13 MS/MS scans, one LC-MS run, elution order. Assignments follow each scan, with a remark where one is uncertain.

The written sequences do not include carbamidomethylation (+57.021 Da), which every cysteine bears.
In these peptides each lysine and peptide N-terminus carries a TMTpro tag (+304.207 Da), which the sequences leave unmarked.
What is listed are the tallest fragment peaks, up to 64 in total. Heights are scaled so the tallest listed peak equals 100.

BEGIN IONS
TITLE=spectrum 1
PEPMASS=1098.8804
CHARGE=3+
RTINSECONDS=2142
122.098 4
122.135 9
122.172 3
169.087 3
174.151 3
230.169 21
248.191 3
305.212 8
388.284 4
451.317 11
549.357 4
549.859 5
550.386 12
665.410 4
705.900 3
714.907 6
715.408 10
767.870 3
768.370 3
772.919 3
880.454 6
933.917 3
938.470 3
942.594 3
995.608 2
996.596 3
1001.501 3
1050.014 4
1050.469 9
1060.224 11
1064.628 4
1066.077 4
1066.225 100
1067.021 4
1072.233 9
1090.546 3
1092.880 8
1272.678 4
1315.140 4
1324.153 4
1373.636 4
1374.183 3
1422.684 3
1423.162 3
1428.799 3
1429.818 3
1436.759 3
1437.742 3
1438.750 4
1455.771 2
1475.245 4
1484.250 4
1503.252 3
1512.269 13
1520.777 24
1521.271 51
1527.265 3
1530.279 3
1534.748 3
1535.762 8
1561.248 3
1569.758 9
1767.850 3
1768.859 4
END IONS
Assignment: SGKNS[Phospho]QEDSEDSEDKDVK selected as M+1 - strong, 85%
PTMs: phosphorylation on S5
Elemental formula: C109[13C]28H226N27[15N]8O54P
Monoisotopic mass: 3292.6454 Da
Peaks accounted for:
| m/z | ion |
|---|---|
| 550.386 | y2+ |
| 451.317 | y1+ |
| 715.408 | y7++ M+1 |
| 1092.880 | parent-NH3+++ |
| 305.212 | cleaved tag |
| 1535.762 | b8+ M+1 |
| 880.454 | y10++ |
| 714.907 | y7++ |
| 549.859 | y4++ M+1 |
| 549.357 | y4++ |
| 665.410 | y3+ |
| 1768.859 | b11-H3PO4+ M+1 |
| 1315.140 | b15++ |
| 1064.628 | b5-H3PO4+ |
| 1374.183 | y16-H3PO4++ |
| 1428.799 | y7+ |
| 1436.759 | b8-H3PO4+ |
| 1767.850 | b11-H3PO4+ |
| 768.370 | b8++ M+1 |
| 1534.748 | b8+ |
| 705.900 | y7-H2O++ |
| 767.870 | b8++ |
| 995.608 | b4+ |

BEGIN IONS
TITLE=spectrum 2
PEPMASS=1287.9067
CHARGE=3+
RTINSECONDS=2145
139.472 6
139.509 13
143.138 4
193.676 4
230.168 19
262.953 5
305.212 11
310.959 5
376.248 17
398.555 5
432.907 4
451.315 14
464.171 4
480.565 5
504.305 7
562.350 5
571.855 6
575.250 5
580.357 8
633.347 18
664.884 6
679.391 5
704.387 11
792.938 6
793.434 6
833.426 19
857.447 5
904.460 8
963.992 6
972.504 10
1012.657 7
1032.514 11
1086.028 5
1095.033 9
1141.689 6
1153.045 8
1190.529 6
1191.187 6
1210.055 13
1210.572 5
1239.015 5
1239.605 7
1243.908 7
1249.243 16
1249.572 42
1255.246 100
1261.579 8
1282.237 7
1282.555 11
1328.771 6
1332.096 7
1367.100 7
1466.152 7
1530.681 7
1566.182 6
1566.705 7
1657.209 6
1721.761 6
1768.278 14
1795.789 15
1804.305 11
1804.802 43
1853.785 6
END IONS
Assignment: AQEAEAQS[Phospho]EDDDEDTEEEQGEEKEK selected as M+1 - strong, 90%; alternatively AQEAEAQSEDDDEDT[Phospho]EEEQGEEKEK selected as M+1 - very weak, 5%
These differ only in where the modification sits.
PTMs: phosphorylation on S8
Elemental formula: C135[13C]21H246N33[15N]6O71P
Monoisotopic mass: 3859.7102 Da
Peaks accounted for under the best match:
| m/z | ion |
|---|---|
| 833.426 | b5+ |
| 633.347 | b3+ |
| 376.248 | b1+ |
| 451.315 | y1+ |
| 1032.514 | b7+ |
| 305.212 | cleaved tag |
| 704.387 | b4+ |
| 972.504 | y11++ |
| 904.460 | b6+ |
| 580.357 | y2+ |
| 1012.657 | y3+ |
| 504.305 | b2+ |
| 793.434 | y8++ M+1 |
| 792.938 | y8++ |
| 963.992 | y11-NH3++ |
| 1141.689 | y4+ |
| 857.447 | y9++ |
| 562.350 | y2-H2O+ |
| 1086.028 | y13-NH3++ |

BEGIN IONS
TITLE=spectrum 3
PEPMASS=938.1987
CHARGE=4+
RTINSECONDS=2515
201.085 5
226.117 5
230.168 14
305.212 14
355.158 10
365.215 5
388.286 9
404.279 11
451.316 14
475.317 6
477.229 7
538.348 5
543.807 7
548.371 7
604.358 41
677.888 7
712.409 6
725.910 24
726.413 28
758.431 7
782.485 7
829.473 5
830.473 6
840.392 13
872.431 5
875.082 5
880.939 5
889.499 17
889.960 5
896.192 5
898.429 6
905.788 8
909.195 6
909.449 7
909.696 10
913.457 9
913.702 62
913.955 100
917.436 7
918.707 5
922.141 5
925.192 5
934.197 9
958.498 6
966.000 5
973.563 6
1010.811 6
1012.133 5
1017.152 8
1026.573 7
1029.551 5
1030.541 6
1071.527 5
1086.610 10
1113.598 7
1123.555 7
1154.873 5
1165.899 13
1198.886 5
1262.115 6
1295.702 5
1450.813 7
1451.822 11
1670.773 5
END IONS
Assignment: VAEPGAEATS[Phospho]STGEESGSEHPPAVPMHNKR selected as M+2 - very weak, 20%; alternatively VAEPGAEATSS[Phospho]TGEESGSEHPPAVPMHNKR selected as M+2 - very weak, 20%; alternatively VAEPGAEATSSTGEESGS[Phospho]EHPPAVPMHNKR selected as M+2 - very weak, 20%; alternatively VAEPGAEATSSTGEES[Phospho]GSEHPPAVPMHNKR selected as M+2 - very weak, 15%
These differ only in where the modification sits.
Peaks accounted for under the best match:
| m/z | ion |
|---|---|
| 604.358 | b3+ |
| 726.413 | y10++ M+1 |
| 725.910 | y10++ |
| 305.212 | cleaved tag |
| 404.279 | b1+ |
| 1451.822 | y10+ M+1 |
| 355.158 | AEPG internal |
| 1086.610 | y6+ |
| 758.431 | b5+ |
| 1450.813 | y10+ |
| 543.807 | y6++ |
| 475.317 | b2+ |
| 958.498 | b7+ |
| 830.473 | b6+ M+1 |
| 966.000 | y15-NH3++ |
| 226.117 | PGA internal |
| 829.473 | b6+ |
| 365.215 | PPAV internal |
| 1029.551 | b8+ |

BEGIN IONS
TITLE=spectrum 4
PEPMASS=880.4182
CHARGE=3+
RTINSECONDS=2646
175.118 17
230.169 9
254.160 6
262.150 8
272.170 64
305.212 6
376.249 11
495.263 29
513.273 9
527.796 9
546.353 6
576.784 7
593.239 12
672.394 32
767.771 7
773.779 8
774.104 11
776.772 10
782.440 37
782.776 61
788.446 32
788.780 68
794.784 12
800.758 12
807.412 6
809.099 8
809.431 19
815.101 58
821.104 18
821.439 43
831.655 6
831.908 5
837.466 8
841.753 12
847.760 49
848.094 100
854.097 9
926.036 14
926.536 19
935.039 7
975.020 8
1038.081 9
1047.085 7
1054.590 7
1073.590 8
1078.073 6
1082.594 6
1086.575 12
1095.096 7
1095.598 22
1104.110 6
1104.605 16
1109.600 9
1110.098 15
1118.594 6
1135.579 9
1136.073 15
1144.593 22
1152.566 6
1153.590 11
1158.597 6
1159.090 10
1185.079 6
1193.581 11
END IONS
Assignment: AGLGS[Phospho]PERPPKTS[Phospho]PGS[Phospho]PR - moderate, 80%; alternatively AGLGS[Phospho]PERPPKT[Phospho]SPGS[Phospho]PR - very weak, 5%
These differ only in where the modification sits.
Peaks accounted for under the best match:
| m/z | ion |
|---|---|
| 848.094 | parent-H3PO4+++ M+1 |
| 272.170 | y2+ |
| 847.760 | parent-H3PO4+++ |
| 672.394 | b5-H3PO4+ |
| 495.263 | y5-H3PO4+ |
| 175.118 | y1+ |
| 593.239 | y5+ |
| 376.249 | b1+ |
| 527.796 | b8-H3PO4++ |
| 975.020 | b13-H3PO4++ |
| 576.784 | b8++ |
| 1054.590 | b8-H3PO4+ |
| 1152.566 | b8+ |
| 254.160 | y2-H2O+ |
| 546.353 | b3+ |
| 305.212 | cleaved tag |

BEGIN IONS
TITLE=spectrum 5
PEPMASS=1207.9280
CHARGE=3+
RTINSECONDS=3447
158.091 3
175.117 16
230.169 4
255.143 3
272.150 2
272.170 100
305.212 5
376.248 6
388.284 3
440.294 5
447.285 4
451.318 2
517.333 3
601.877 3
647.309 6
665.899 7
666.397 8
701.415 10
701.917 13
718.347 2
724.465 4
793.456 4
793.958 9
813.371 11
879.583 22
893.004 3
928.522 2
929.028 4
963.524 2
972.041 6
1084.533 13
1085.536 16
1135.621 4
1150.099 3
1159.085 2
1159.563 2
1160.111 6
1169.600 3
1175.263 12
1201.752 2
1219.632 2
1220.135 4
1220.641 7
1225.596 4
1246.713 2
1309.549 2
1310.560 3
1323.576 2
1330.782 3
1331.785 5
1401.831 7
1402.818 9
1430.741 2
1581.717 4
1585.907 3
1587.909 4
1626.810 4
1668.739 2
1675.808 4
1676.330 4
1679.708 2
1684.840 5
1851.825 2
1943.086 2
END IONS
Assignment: AAKPGPAEAPSPTASPSGDAS[Phospho]PPATAPYDPR selected as M+2 - weak, 50%; alternatively AAKPGPAEAPSPTAS[Phospho]PSGDASPPATAPYDPR selected as M+2 - very weak, 30%; alternatively AAKPGPAEAPSPT[Phospho]ASPSGDASPPATAPYDPR selected as M+2 - very weak, 5%; alternatively AAKPGPAEAPSPTASPS[Phospho]GDASPPATAPYDPR selected as M+2 - very weak, 5%
These differ only in where the modification sits.
Peaks accounted for under the best match:
| m/z | ion |
|---|---|
| 272.170 | y2+ |
| 879.583 | b3+ |
| 175.117 | y1+ |
| 1085.536 | y10+ M+1 |
| 1084.533 | y10+ |
| 701.917 | b9++ M+1 |
| 701.415 | b9++ |
| 793.958 | b11++ M+1 |
| 666.397 | b8++ M+1 |
| 1220.641 | b21-H3PO4++ M+2 |
| 1401.831 | b9+ |
| 665.899 | b8++ |
| 647.309 | y5+ |
| 376.248 | b1+ |
| 1331.785 | b8+ M+1 |
| 305.212 | cleaved tag |
| 440.294 | b3++ |
| 447.285 | b2+ |
| 1220.135 | b21-H3PO4++ M+1 |
| 793.456 | b11++ |
| 255.143 | y2-NH3+ |
| 517.333 | b5++ |
| 1330.782 | b8+ |
| 1585.907 | b11+ |
| 158.091 | y1-NH3+ |
| 1201.752 | b7+ |
| 718.347 | y6+ |
| 1219.632 | b21-H3PO4++ |

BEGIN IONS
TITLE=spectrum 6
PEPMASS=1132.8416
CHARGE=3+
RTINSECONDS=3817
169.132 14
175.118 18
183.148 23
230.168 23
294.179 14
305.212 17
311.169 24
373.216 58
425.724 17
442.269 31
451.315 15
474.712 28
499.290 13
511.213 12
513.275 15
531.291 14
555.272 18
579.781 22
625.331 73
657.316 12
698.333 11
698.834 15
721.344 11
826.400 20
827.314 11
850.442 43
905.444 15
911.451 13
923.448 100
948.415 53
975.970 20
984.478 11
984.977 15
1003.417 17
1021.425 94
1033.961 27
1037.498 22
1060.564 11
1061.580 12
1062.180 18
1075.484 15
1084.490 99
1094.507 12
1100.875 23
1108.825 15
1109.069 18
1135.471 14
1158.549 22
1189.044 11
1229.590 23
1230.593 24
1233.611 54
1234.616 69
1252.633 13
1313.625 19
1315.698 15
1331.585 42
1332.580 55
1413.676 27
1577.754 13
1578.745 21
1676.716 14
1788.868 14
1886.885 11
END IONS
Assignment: HGGS[Phospho]PQPLATT[Phospho]PLSQEPVNPPSEAS[Phospho]PTR - moderate, 80%; alternatively HGGS[Phospho]PQPLAT[Phospho]TPLSQEPVNPPSEAS[Phospho]PTR - very weak, 15%
These differ only in where the modification sits.
Peaks accounted for under the best match:
| m/z | ion |
|---|---|
| 923.448 | y9-H3PO4+ |
| 1021.425 | y9+ |
| 625.331 | b4-H3PO4+ |
| 1234.616 | y12-H3PO4+ M+1 |
| 373.216 | y3+ |
| 1332.580 | y12+ M+1 |
| 1233.611 | y12-H3PO4+ |
| 948.415 | b6+ |
| 850.442 | b6-H3PO4+ |
| 1331.585 | y12+ |
| 442.269 | b1+ |
| 474.712 | b6++ |
| 1413.676 | b11-H3PO4+ |
| 1230.593 | b9+ M+1 |
| 311.169 | PVN internal |
| 1229.590 | b9+ |
| 579.781 | b8++ |
| 1037.498 | y10-H3PO4+ |
| 1158.549 | b8+ |
| 1578.745 | y15-H3PO4+ M+1 |
| 826.400 | y8-H3PO4+ |
| 1313.625 | b10-NH3+ |
| 175.118 | y1+ |
| 555.272 | PLSQE internal |
| 1003.417 | y9-H2O+ |
| 425.724 | b6-H3PO4++ |
| 305.212 | cleaved tag |
| 513.275 | y5-H3PO4+ |
| 984.977 | b16-H3PO4++ M+1 |
| 1135.471 | y10+ |
| 1577.754 | y15-H3PO4+ |
| 499.290 | b2+ |
| 511.213 | y9++ |
| 657.316 | b10-NH3++ |
| 827.314 | y7+ |
| 1060.564 | b8-H3PO4+ |
| 984.478 | b16-H3PO4++ |

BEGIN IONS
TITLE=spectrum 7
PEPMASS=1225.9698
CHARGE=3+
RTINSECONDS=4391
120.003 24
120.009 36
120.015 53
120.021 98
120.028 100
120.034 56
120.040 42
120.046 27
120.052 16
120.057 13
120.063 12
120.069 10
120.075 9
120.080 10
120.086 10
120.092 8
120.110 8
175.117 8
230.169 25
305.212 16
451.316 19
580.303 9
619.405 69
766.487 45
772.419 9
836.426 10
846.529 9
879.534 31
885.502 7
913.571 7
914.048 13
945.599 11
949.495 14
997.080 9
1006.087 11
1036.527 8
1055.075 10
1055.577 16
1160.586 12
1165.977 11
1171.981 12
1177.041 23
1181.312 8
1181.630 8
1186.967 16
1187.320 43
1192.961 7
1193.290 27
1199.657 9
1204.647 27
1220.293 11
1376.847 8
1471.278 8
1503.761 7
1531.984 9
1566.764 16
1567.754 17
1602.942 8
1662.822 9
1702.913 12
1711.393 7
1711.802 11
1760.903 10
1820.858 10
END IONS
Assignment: M[Oxidation]QAGQISVQSSEPSS[Phospho]PEPGKVNIPAK selected as M+1 - strong, 85%
PTMs: oxidation on M1 and phosphorylation on S15
Elemental formula: C137[13C]21H264N35[15N]6O53PS
Monoisotopic mass: 3673.9208 Da
Peaks accounted for:
| m/z | ion |
|---|---|
| 619.405 | y3+ |
| 766.487 | y9++ |
| 879.534 | y11++ |
| 451.316 | y1+ |
| 1567.754 | b12+ M+1 |
| 1055.577 | y14++ M+1 |
| 305.212 | cleaved tag |
| 1566.764 | b12+ |
| 949.495 | b6+ |
| 914.048 | y12-H3PO4++ |
| 1006.087 | y14-H3PO4++ |
| 945.599 | y6+ |
| 836.426 | b5+ |
| 1055.075 | y14++ |
| 1199.657 | b9-CH4SO+ |
| 772.419 | b5-CH4SO+ |
| 846.529 | y5+ |
| 580.303 | b2+ |
| 1036.527 | b7+ |
| 885.502 | b6-CH4SO+ |
| 913.571 | PGKVNI internal |

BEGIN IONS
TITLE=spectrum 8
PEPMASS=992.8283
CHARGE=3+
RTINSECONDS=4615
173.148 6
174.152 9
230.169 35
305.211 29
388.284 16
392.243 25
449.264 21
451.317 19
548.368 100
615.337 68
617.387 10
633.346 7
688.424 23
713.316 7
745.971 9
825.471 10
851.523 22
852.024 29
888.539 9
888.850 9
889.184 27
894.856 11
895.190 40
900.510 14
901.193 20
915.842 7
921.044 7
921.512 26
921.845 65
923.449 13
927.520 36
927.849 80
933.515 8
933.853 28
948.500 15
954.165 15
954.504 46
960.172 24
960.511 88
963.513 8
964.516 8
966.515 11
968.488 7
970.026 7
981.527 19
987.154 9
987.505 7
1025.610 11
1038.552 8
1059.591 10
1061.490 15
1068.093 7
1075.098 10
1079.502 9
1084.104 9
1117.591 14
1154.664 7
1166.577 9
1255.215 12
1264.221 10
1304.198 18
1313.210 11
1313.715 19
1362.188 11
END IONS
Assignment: SGPS[Phospho]PLSS[Phospho]PNGKLTVAS[Phospho]PK - strong, 90%; alternatively SGPS[Phospho]PLS[Phospho]SPNGKLTVAS[Phospho]PK - very weak, 5%
These differ only in where the modification sits.
PTMs: phosphorylation on S4, phosphorylation on S8 and phosphorylation on S17
Elemental formula: C103[13C]21H212N25[15N]6O45P3
Monoisotopic mass: 2975.4993 Da
Mass error: -12.2 ppm
Peaks accounted for under the best match:
| m/z | ion |
|---|---|
| 548.368 | y2+ |
| 615.337 | b4-H3PO4+ |
| 852.024 | y11-H3PO4++ M+1 |
| 305.211 | cleaved tag |
| 392.243 | b1+ |
| 960.172 | parent-H3PO4+++ |
| 688.424 | y4-H3PO4+ |
| 851.523 | y11-H3PO4++ |
| 449.264 | b2+ |
| 451.317 | y1+ |
| 900.510 | y11++ |
| 923.449 | b6+ |
| 825.471 | b6-H3PO4+ |
| 617.387 | y3-H3PO4+ |
| 987.154 | parent-NH3+++ |
| 745.971 | y9-H3PO4++ |
| 888.539 | y6-H3PO4+ |
| 1079.502 | b8-H3PO4+ |
| 713.316 | b4+ |

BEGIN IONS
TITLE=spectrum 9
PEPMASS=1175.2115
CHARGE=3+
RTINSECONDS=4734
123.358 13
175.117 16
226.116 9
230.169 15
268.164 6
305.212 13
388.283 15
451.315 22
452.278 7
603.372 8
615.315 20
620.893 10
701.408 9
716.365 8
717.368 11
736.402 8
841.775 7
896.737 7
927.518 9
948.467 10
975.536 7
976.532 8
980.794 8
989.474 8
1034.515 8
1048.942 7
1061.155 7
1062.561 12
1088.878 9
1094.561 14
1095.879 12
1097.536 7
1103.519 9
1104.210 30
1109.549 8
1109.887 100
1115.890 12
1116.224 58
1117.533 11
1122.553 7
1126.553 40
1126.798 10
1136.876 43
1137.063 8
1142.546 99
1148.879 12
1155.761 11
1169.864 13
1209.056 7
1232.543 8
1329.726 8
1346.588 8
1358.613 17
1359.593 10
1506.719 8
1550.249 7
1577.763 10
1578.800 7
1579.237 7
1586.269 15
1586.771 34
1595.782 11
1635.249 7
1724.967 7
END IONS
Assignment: QGLAETASPVAVS[Phospho]LRSDGS[Phospho]ENLCTPQQSR selected as M+1 - very weak, 35%; alternatively QGLAETASPVAVSLRS[Phospho]DGS[Phospho]ENLCTPQQSR selected as M+1 - very weak, 35%; alternatively QGLAETAS[Phospho]PVAVSLRSDGS[Phospho]ENLCTPQQSR selected as M+1 - very weak, 15%
These differ only in where the modification sits.
Peaks accounted for under the best match:
| m/z | ion |
|---|---|
| 615.315 | y5+ |
| 1358.613 | y12-H3PO4+ |
| 175.117 | y1+ |
| 305.212 | cleaved tag |
| 1062.561 | b8+ |
| 717.368 | y6+ M+1 |
| 1595.782 | b13+ |
| 1577.763 | b13-H2O+ |
| 1103.519 | y9+ |
| 927.518 | b16-H3PO4++ |
| 989.474 | y8+ |
| 603.372 | b3+ |
| 976.532 | b7+ M+1 |
| 1232.543 | y10+ |
| 716.365 | y6+ |
| 1329.726 | b11+ |
| 975.536 | b7+ |

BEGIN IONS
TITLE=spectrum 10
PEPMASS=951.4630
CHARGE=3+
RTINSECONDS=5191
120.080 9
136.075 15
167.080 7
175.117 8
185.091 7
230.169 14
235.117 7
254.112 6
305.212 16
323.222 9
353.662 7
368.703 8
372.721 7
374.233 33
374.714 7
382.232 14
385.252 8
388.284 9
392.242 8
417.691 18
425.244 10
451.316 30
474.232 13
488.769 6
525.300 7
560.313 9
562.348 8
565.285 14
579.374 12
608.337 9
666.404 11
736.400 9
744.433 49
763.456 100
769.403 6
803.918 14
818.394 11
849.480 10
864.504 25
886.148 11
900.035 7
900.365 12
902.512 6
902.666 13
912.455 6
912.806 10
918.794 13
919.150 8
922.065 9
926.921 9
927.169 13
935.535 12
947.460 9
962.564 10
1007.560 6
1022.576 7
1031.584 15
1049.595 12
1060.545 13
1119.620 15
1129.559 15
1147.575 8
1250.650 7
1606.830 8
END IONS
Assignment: S[Phospho]PHQLLSPSSFS[Phospho]PSATPSQK selected as M+1 - moderate, 65%; alternatively S[Phospho]PHQLLSPSS[Phospho]FSPSATPSQK selected as M+1 - very weak, 15%; alternatively S[Phospho]PHQLLSPS[Phospho]SFSPSATPSQK selected as M+1 - very weak, 15%
These differ only in where the modification sits.
Peaks accounted for under the best match:
| m/z | ion |
|---|---|
| 763.456 | y4+ |
| 451.316 | y1+ |
| 864.504 | y5+ |
| 417.691 | b4++ |
| 305.212 | cleaved tag |
| 1129.559 | b7-H2O+ |
| 1119.620 | y8+ |
| 382.232 | y4++ |
| 565.285 | b7-H2O++ |
| 803.918 | y13-H3PO4++ |
| 1060.545 | b6+ |
| 474.232 | b5++ |
| 935.535 | y6+ |
| 579.374 | y2+ |
| 1049.595 | b7-H3PO4+ |
| 666.404 | y3+ |
| 425.244 | b5-H3PO4++ |
| 962.564 | b6-H3PO4+ |
| 849.480 | b5-H3PO4+ |
| 608.337 | b3-H3PO4+ |
| 120.080 | imm. F |
| 560.313 | y8++ |
| 947.460 | b5+ |
| 736.400 | b4-H3PO4+ |
| 368.703 | b4-H3PO4++ |
| 562.348 | y2-NH3+ |
| 1606.830 | y13-H3PO4+ |
| 1147.575 | b7+ |
| 167.080 | SP-H2O internal |
| 525.300 | b7-H3PO4++ |
| 235.117 | PH internal |
| 353.662 | b3++ |
| 1022.576 | y7+ |
| 185.091 | SP internal |

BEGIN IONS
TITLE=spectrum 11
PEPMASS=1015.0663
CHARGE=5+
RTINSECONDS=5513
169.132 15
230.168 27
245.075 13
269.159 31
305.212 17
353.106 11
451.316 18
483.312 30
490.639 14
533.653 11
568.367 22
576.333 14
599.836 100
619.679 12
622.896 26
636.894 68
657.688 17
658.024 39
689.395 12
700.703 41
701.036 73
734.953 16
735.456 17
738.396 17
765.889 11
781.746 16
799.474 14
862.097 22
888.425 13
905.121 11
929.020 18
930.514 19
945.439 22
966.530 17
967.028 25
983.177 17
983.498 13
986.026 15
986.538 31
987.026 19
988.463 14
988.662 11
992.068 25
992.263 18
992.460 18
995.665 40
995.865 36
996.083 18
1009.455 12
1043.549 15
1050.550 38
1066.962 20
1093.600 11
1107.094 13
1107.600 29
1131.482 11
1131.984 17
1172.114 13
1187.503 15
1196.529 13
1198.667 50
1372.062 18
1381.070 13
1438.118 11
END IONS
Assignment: LKDLGHPVEEEDELES[Phospho]GDQEDEDDESEDPGKDLDHI selected as M+1 - strong, 85%
PTMs: phosphorylation on S16
Elemental formula: C191[13C]21H329N46[15N]6O88P
Monoisotopic mass: 5069.3132 Da
Peaks accounted for:
| m/z | ion |
|---|---|
| 599.836 | y8++ |
| 701.036 | b13+++ M+1 |
| 636.894 | b6++ |
| 1198.667 | y8+ |
| 700.703 | b13+++ |
| 658.024 | b12+++ M+1 |
| 1050.550 | b13++ |
| 269.159 | y2+ |
| 483.312 | b3++ |
| 1107.600 | b14++ M+1 |
| 568.367 | b5++ |
| 1066.962 | y16++ |
| 930.514 | PGKDLD internal |
| 657.688 | b12+++ |
| 1131.984 | y17++ M+1 |
| 738.396 | b14+++ |
| 305.212 | cleaved tag |
| 735.456 | b8++ M+1 |
| 734.953 | b8++ |
| 986.026 | b12++ |
| 799.474 | b9++ |
| 576.333 | b10+++ |
| 1107.094 | b14++ |
| 1009.455 | y15++ |
| 1131.482 | y17++ |

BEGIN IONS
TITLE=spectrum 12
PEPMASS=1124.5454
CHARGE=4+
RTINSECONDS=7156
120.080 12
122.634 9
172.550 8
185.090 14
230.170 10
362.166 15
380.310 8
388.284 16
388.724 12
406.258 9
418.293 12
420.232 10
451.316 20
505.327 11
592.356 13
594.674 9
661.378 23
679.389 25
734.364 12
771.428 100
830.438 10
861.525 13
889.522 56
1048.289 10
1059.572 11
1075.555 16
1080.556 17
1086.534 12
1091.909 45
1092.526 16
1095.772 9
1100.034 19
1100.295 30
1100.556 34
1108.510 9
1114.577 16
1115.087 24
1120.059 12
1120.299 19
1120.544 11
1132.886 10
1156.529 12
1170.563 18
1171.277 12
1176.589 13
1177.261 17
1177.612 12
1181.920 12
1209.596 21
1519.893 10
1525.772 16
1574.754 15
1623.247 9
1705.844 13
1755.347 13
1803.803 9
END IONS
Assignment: TVSSPIPYTPS[Phospho]PSSSRPISPGLSYASHTVGFT[Phospho]PPTSLTR selected as M+1 - very weak, 30%; alternatively TVSSPIPYT[Phospho]PSPSSSRPISPGLSYASHTVGFT[Phospho]PPTSLTR selected as M+1 - very weak, 20%; alternatively TVSSPIPYTPSPSSSRPIS[Phospho]PGLSYASHTVGFT[Phospho]PPTSLTR selected as M+1 - very weak, 10%; alternatively TVSSPIPYTPSPSSS[Phospho]RPISPGLSYASHTVGFT[Phospho]PPTSLTR selected as M+1 - very weak, 5%
These differ only in where the modification sits.
Peaks accounted for under the best match:
| m/z | ion |
|---|---|
| 771.428 | y7+ |
| 889.522 | b6+ |
| 679.389 | b4+ |
| 1115.087 | b19-H3PO4++ M+1 |
| 661.378 | b4-H2O+ |
| 1114.577 | b19-H3PO4++ |
| 362.166 | PYT internal |
| 861.525 | a6+ |
| 592.356 | b3+ |
| 120.080 | imm. F |
| 1120.059 | b18++ |
| 1156.529 | y10+ |
| 505.327 | b2+ |
| 406.258 | b1+ |

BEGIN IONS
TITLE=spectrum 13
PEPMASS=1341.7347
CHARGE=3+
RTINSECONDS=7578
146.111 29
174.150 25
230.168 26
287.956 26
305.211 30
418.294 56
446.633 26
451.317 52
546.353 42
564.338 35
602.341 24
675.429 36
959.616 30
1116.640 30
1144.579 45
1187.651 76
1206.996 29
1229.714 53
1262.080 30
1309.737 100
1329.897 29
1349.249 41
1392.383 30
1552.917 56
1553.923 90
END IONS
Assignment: LQPQITMIPPSAQPPRTQT[Phospho]PPLGQTPQLGLK selected as M+1 - very weak, 25%; alternatively LQPQITMIPPSAQPPRTQTPPLGQT[Phospho]PQLGLK selected as M+1 - very weak, 15%; alternatively LQPQITMIPPS[Phospho]AQPPRTQTPPLGQTPQLGLK selected as M+1 - very weak, 10%; alternatively LQPQITMIPPSAQPPRT[Phospho]QTPPLGQTPQLGLK selected as M+1 - very weak, 5%
These differ only in where the modification sits.
Peaks accounted for under the best match:
| m/z | ion |
|---|---|
| 1309.737 | b9-NH3+ |
| 1553.923 | y12+ M+1 |
| 418.294 | b1+ |
| 1552.917 | y12+ |
| 1229.714 | b8+ |
| 451.317 | y1+ |
| 546.353 | b2+ |
| 1116.640 | b7+ |
| 305.211 | cleaved tag |
| 959.616 | y6+ |

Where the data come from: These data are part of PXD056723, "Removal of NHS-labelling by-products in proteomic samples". Organisms in this study: Homo sapiens and Bos taurus. The study develops a post-labelling treatment to reverse over-labelling of serine, threonine and tyrosine residues by NHS-ester isobaric (TMT) reagents, aiming to improve identification and quantitation. A BSA/casein digest was treated with methanol, ammonium hydroxide, hydroxylamine or methylamine, and TMTpro-labelled Expi293 human cell peptides were quenched with Tris, hydroxylamine or methylamine, then pooled and phospho-enriched to test compatibility with phosphopeptides. Tryptic digests labelled with TMTpro, quenched/treated with Tris, hydroxylamine or methylamine (or methanol, ammonium hydroxide for protein mix, 3 h); channels pooled and phosphopeptides enriched with magnetic Zr IMAC beads; LC-MS/MS on Orbitrap Ascend. Conditions of this sample: strain: Expi293; material: cell line tryptic peptides; treatment: pooled quench conditions; extract: phosphopeptide enriched (Zr IMAC); pooled channels: Tris, hydroxylamine, methylamine quench. The digesting enzyme was trypsin. Note that the data were acquired on Orbitrap Ascend with HCD fragmentation.